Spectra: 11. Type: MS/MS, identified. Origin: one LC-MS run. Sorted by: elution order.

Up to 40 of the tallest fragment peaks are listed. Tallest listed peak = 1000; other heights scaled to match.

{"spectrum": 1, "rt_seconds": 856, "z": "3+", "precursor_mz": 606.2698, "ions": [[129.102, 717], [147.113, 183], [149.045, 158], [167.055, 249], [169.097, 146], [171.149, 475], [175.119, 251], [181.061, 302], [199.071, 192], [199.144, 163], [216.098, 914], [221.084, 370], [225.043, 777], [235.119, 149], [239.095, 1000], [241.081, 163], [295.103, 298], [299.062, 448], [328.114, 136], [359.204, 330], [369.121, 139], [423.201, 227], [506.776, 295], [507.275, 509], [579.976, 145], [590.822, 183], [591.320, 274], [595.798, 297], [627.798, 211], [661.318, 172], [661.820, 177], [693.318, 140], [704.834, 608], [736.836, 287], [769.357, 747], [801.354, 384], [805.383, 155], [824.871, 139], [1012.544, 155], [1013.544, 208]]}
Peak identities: y1 +R 175.119 | y3 +TM(ox) 423.201 | y11^2+ 627.798 | y12^2+ +M 693.318 | y13^2+ +S 736.836 | y14^2+ +E 801.354 | b2 +SQ 216.098 | y3-64 359.204 | y7-64 805.383 | y11-64^2+ 595.798 | y12-64^2+ 661.318 | y13-64^2+ 704.834 | y14-64^2+ 769.357 | b2-17 199.071 | b3-17 328.114 | y12-64^2+ M+1 661.820
Rank 1: SQESMAASRPYADTM(ox)R
Certainty: high, 90%
Other candidates: none
Mass error: -0.2 ppm
Cleavages seen: 6 of 15
From protein: ATP synthase gamma chain (atpG, B6EHG5)
Organism: Aliivibrio salmonicida

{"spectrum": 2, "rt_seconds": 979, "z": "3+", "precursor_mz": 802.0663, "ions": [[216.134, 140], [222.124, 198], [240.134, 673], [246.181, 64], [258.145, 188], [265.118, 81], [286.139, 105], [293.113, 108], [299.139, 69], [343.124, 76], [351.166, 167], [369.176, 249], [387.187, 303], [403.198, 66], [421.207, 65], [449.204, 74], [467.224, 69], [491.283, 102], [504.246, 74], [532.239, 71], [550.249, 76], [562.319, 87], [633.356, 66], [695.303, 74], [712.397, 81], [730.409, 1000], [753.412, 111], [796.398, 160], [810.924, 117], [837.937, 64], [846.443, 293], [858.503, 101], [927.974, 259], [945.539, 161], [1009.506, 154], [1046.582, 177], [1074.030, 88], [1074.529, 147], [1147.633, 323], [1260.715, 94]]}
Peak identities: y2 +VK 246.181 | y5 +SGT 491.283 | y6 +A 562.319 | y7 +A 633.356 | y8 +P 730.409 | y9 +K 858.503 | y10 +S 945.539 | y11 +T 1046.582 | y12 +T 1147.633 | y13 +I 1260.715 | y16^2+ +SGT 753.412 | y17^2+ +D 810.924 | y18^2+ +A 846.443 | y19^2+ +Y 927.974 | y20^2+ +Y 1009.506 | y21^2+ +E 1074.030 | b2 +EK 258.145 | b3 +E 387.187 | b4 +Y 550.249 | y8-18 712.397 | y18-17^2+ 837.937 | b2-18 240.134 | b3-18 369.176 | b4-18 532.239 | b5-18 695.303 | p-17^3+ 796.398 | int. SK 216.134 | int. EY-28 265.118 | int. EY 293.113 | int. KEY-18 403.198 | int. KEY 421.207 | y21^2+ M+1 1074.529
Rank 1: EKEYYADSGTITTSKPAASGTVK
Certainty: very high, 99%
Other candidates: none
Mass error: -1.4 ppm
Cleavages seen: 16 of 22
From protein: Ferredoxin (VSAL_II0416, B6ER40)
Organism: Aliivibrio salmonicida

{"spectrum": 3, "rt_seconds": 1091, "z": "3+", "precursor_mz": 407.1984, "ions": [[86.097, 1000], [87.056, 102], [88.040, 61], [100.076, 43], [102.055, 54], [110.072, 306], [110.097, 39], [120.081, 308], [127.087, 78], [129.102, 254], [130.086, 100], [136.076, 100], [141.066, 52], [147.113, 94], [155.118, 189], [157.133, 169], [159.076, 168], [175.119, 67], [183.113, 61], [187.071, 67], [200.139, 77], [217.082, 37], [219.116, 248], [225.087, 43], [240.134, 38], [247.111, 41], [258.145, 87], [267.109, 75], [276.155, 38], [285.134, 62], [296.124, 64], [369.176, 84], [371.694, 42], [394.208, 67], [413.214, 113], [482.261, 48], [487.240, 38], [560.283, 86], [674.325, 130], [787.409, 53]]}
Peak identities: y1 +K 147.113 | y2 +E 276.155 | y3 +H 413.214 | y4 +F 560.283 | y5 +N 674.325 | y6 +L 787.409 | y6^2+ 394.208 | y8^2+ +DA 487.240 | b2 +M(ox)V 247.111 | y1-18 129.102 | y1-17 130.086 | y2-18 258.145 | b2-64 183.113 | b4-64 369.176 | b5-64 482.261 | a2 219.116 | int. DA-28 159.076 | int. DA 187.071 | int. HE 267.109 | int. FH 285.134 | imm L/I 86.097 | imm N 87.056 | imm D 88.040 | imm E 102.055 | imm H 110.072 | imm F 120.081
Rank 1: M(ox)VDALNFHEK
Certainty: very high, 99%
Other candidates: none
Mass error: +2.5 ppm
Cleavages seen: 7 of 9
From protein: Thioredoxin peroxidase (VSAL_I2441, B6EK71)
Organism: Aliivibrio salmonicida

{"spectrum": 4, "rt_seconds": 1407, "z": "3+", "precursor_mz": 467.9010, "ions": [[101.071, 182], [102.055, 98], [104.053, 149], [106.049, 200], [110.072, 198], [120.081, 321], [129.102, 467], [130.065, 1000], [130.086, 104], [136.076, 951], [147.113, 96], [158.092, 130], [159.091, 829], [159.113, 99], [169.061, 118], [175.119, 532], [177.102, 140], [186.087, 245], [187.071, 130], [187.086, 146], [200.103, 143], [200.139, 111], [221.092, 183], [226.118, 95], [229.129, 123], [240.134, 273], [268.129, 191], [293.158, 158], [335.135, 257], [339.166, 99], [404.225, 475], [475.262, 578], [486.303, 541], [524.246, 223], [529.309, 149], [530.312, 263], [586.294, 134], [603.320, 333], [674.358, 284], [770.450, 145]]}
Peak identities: y1 +R 175.119 | y4 +GTA 404.225 | y5 +A 475.262 | y6 +Q 603.320 | y7 +A 674.358 | b2 +EG 187.071 | y1-17 158.092 | y2-17 229.129 | y6-17 586.294 | y6-18^2+ 293.158 | b2-18 169.061 | b3-18 268.129 | b4-18 339.166 | b6-18 524.246 | a1 102.055 | int. AN 186.087 | int. AQ 200.103 | imm Q 101.071 | imm W 159.091
Rank 1: EGVANAWAQAGTAR
Certainty: high, 90%
Other candidates: none
Mass error: +1.1 ppm
Cleavages seen: 6 of 13
From protein: Large ribosomal subunit protein uL6 (rplF, B6EPU0)
Organism: Aliivibrio salmonicida

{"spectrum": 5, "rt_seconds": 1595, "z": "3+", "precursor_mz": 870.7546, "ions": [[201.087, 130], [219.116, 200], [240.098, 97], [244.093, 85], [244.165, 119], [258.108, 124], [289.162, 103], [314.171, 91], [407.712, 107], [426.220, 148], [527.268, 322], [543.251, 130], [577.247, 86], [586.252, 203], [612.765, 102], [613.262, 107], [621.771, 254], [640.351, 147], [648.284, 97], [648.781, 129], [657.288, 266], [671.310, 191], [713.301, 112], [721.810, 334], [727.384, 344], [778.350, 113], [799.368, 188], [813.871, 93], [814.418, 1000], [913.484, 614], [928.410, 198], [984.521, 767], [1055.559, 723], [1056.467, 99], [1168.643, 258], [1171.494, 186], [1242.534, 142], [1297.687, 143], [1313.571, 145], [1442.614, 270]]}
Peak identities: y2 +NR 289.162 | y3 +H 426.220 | y4 +T 527.268 | y5 +I 640.351 | y6 +S 727.384 | y7 +S 814.418 | y7^2+ 407.712 | y8 +V 913.484 | y9 +A 984.521 | y10 +A 1055.559 | y11 +L 1168.643 | y12 +E 1297.687 | b4 543.251 | b5 +Q 671.310 | b6 +Q 799.368 | b7 +E 928.410 | b8 +Q 1056.467 | b9 +D 1171.494 | b9^2+ 586.252 | b10 +A 1242.534 | b10^2+ 621.771 | b11 +A 1313.571 | b11^2+ 657.288 | b12 +E 1442.614 | b12^2+ 721.810 | b13^2+ +L 778.350 | b14^2+ +A 813.871 | b9-18^2+ 577.247 | b10-18^2+ 612.765 | b10-17^2+ 613.262 | b11-18^2+ 648.284 | b11-17^2+ 648.781 | b12-17^2+ 713.301 | int. AE 201.087 | int. QE-18 240.098 | int. QD 244.093 | int. QE 258.108 | int. AEL 314.171
Rank 1: ERQEQQEQDAAELAAVSSITHNR
Certainty: very high, 99%
Other candidates: none
Mass error: -0.4 ppm
Cleavages seen: 18 of 22
From protein: DNA-directed RNA polymerase subunit omega (rpoZ, B6EPJ3)
Organism: Aliivibrio salmonicida

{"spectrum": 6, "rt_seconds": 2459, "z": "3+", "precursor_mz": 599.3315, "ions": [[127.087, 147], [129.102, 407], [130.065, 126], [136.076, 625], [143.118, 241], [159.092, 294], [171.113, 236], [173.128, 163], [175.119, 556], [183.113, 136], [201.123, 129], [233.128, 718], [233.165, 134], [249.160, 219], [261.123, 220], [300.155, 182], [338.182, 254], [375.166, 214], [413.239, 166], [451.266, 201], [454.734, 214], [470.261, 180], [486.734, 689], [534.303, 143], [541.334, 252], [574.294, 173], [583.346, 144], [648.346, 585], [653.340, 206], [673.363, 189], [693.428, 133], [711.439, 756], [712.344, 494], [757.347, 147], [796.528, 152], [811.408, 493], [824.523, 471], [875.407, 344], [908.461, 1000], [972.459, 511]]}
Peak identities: y1 +R 175.119 | y2 +Y 338.182 | y3 +L 451.266 | y5 +NM(ox) 712.344 | y6 +Y 875.407 | y7 +P 972.459 | y7^2+ 486.734 | b5 541.334 | b7 +LG 711.439 | b8 +L 824.523 | b12^2+ 673.363 | y4-64 534.303 | y5-64 648.346 | y6-64 811.408 | y7-64 908.461 | y7-64^2+ 454.734 | b7-18 693.428 | a8 796.528 | int. IG-28 143.118 | int. IG 171.113 | int. PY-28 233.128 | int. PY 261.123 | int. GLE 300.155 | int. PYN 375.166 | int. IGLE 413.239 | imm Y 136.076
Rank 1: KIGLELGLPYNM(ox)LYR
Certainty: very high, 99%
Other candidates: none
Mass error: +1.4 ppm
Cleavages seen: 8 of 14
From protein: GMP synthase [glutamine-hydrolyzing] (guaA, B6EGZ6)
Organism: Aliivibrio salmonicida

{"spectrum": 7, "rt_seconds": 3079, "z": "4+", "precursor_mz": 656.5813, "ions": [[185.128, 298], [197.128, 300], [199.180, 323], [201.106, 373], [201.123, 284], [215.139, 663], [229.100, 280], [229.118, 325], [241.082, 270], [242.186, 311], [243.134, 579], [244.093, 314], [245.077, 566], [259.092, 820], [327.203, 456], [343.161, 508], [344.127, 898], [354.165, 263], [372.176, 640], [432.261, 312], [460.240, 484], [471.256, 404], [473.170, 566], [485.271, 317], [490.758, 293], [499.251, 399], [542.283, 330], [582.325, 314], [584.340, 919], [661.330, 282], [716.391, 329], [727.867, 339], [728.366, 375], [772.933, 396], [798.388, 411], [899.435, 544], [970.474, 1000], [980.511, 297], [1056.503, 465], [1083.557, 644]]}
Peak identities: y3 +WVK 432.261 | y5 +ND 661.330 | y6 +H 798.388 | y7 +T 899.435 | y8 +A 970.474 | y9 +I 1083.557 | y9^2+ 542.283 | y12^2+ +EEI 727.867 | b2 +LK 242.186 | b4 +QD 485.271 | b5 +V 584.340 | b9 1056.503 | int. QDV 343.161 | int. PMD 344.127 | int. EIE-18 354.165 | int. EIE 372.176 | int. KQDV 471.256 | int. PMDE 473.170 | y12^2+ M+1 728.366
Rank 1: LKQDVPMDEIEEIIATHNDWVK
Certainty: very high, 99%
Other candidates: none
Mass error: -1.5 ppm
Cleavages seen: 11 of 21
From protein: Aspartate-semialdehyde dehydrogenase (asd, B6EIH6)
Organism: Aliivibrio salmonicida

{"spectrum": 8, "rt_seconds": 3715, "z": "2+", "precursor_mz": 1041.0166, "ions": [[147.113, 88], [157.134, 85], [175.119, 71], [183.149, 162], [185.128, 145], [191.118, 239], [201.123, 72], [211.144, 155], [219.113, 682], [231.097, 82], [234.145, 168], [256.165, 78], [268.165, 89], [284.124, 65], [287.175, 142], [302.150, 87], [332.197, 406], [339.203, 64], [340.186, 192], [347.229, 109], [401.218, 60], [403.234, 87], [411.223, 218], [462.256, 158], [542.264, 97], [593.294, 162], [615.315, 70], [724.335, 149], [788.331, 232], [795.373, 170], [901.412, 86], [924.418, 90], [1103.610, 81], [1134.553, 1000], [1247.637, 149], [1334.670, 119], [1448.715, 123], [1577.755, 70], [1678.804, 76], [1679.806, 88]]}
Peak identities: y1 +K 147.113 | y2 +S 234.145 | y3 +L 347.229 | y4 +D 462.256 | y5 +M 593.294 | y6 +M 724.335 | y7 +A 795.373 | y8 +E 924.418 | y10 +PL 1134.553 | y11 +L 1247.637 | y12 +S 1334.670 | y13 +N 1448.715 | y14 +E 1577.755 | y15 +T 1678.804 | b2 +FA 219.113 | b3 +L 332.197 | b4 +A 403.234 | b6-18 615.315 | a2 191.118 | int. AL-28 157.134 | int. LP-28 183.149 | int. AL 185.128 | int. SL 201.123 | int. LP 211.144 | int. TE 231.097 | int. ALA 256.165 | int. PLE 340.186 | int. PLEA 411.223 | int. PLEAM 542.264 | y15 M+1 1679.806
Rank 1: FALATENSLPLEAMMDLSK
Certainty: very high, 99%
Other candidates: none
Mass error: -1.6 ppm
Cleavages seen: 16 of 18
From protein: Phosphoribosylaminoimidazole-succinocarboxamide synthase (purC, B6EMJ7)
Organism: Aliivibrio salmonicida

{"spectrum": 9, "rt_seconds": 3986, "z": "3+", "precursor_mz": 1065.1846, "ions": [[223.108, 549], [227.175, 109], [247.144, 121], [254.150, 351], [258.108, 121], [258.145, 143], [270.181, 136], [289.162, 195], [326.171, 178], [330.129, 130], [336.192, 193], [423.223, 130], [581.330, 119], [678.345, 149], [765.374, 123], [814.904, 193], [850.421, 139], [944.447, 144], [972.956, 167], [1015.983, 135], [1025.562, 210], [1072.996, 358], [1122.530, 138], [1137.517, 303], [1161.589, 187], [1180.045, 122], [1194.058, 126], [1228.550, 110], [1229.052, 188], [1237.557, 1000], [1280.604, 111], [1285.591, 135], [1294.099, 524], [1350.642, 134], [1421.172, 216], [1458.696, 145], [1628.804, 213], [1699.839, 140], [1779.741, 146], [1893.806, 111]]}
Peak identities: y2 +GF 223.108 | y3 +L 336.192 | y4 +S 423.223 | b3 +AEG 258.108 | b6 +PIL 581.330 | b13 1458.696 | b14^2+ +A 765.374 | b15 +V 1628.804 | b15^2+ 814.904 | b16 +A 1699.839 | b16^2+ 850.421 | b20^2+ 1072.996 | b21^2+ +V 1122.530 | b22^2+ +D 1180.045 | b23^2+ +D 1237.557 | b24^2+ +L 1294.099 | b25^2+ +L 1350.642 | b7-17 678.345 | b23-18^2+ 1228.550 | b23-17^2+ 1229.052 | b24-17^2+ 1285.591 | b27-17^2+ 1421.172 | int. IL 227.175 | int. VAS 258.145 | int. DDV 330.129
Rank 1: AEGPILNPHEREDAVASQDDVDDLLASLGF
Certainty: very high, 99%
Other candidates: none
Mass error: +3.4 ppm
Cleavages seen: 15 of 29
From protein: Protein phosphatase CheZ (cheZ, B6EJB8)
Organism: Aliivibrio salmonicida

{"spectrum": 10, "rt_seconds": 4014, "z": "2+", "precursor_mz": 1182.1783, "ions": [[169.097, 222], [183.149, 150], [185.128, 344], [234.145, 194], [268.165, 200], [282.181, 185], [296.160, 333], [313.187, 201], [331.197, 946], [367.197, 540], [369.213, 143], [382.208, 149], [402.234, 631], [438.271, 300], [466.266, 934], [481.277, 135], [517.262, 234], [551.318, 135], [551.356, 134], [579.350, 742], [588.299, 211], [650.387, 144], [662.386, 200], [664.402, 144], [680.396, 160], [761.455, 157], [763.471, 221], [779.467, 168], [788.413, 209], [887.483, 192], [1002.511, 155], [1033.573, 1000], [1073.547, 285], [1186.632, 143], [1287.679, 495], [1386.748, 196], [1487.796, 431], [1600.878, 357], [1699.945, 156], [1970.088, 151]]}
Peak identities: y2 +SK 234.145 | y3 +P 331.197 | y4 +A 402.234 | y5 +D 517.262 | y6 +A 588.299 | y8 +SL 788.413 | y9 +V 887.483 | y10 +D 1002.511 | y11 +A 1073.547 | y12 +L 1186.632 | y13 +T 1287.679 | y14 +V 1386.748 | y15 +T 1487.796 | y16 +I 1600.878 | y17 +V 1699.945 | y21^2+ 1033.573 | b2 +IA 185.128 | b7 664.402 | b8 +V 763.471 | y3-18 313.187 | int. AP 169.097 | int. ALP 282.181 | int. PPT 296.160 | int. PPTA 367.197 | int. PTAV 369.213 | int. PPTAV 466.266 | int. PPTAVI 579.350
Rank 1: IALPPTAVITVTLADVSLADAPSK
Certainty: very high, 99%
Other candidates: none
Mass error: +2.6 ppm
Cleavages seen: 17 of 23
From protein: Lipoprotein (VSAL_I1969, B6EH72)
Organism: Aliivibrio salmonicida

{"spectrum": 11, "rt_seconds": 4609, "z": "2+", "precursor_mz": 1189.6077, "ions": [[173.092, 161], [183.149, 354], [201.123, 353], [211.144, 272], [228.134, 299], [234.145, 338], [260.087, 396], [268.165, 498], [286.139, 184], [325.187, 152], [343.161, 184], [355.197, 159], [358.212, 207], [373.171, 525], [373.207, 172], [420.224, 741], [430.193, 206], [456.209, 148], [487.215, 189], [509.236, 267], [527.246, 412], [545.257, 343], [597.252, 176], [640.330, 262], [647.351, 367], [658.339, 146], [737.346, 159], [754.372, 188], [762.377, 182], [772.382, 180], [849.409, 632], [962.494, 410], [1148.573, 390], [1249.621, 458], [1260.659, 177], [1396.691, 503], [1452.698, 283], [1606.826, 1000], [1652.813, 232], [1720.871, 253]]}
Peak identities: y2 +SK 234.145 | y3 +W 420.224 | y5 +NI 647.351 | y6 +D 762.377 | y7 +S 849.409 | y8 +L 962.494 | y9 +W 1148.573 | y10 +T 1249.621 | y11 +F 1396.691 | y13 +PI 1606.826 | y14 +N 1720.871 | b2 +AT 173.092 | b4 +LS 373.207 | b6 +GD 545.257 | b7 +L 658.339 | b8 +N 772.382 | b3-18 268.165 | b4-18 355.197 | b6-18 527.246 | b7-18 640.330 | b8-18 754.372 | int. PI-28 183.149 | int. LS 201.123 | int. PI 211.144 | int. LN 228.134 | int. SGD 260.087 | int. GDL 286.139 | int. LNP 325.187 | int. DLN 343.161 | int. PIF 358.212 | int. LSGD 373.171 | int. LSDN 430.193
Rank 1: ATLSGDLNPIFTWLSDNIWSK
Certainty: very high, 99%
Other candidates: none
Mass error: +2.3 ppm
Cleavages seen: 14 of 20
From protein: Metal-dependent carboxypeptidase (VSAL_I1800, B6ENJ5)
Organism: Aliivibrio salmonicida

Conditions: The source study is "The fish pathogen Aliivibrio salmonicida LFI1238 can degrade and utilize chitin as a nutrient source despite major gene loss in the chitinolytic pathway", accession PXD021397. Biological source: Aliivibrio salmonicida LFI1238. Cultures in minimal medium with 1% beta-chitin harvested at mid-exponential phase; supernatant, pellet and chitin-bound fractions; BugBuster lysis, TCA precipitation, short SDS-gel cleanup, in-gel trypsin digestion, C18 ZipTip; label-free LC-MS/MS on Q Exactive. Conditions of this sample: strain: LFI1238; medium: minimal medium with 1% beta-chitin as sole carbon source; time: mid-exponential phase. The protease used was trypsin. How were the spectra acquired? On Q Exactive, using HCD.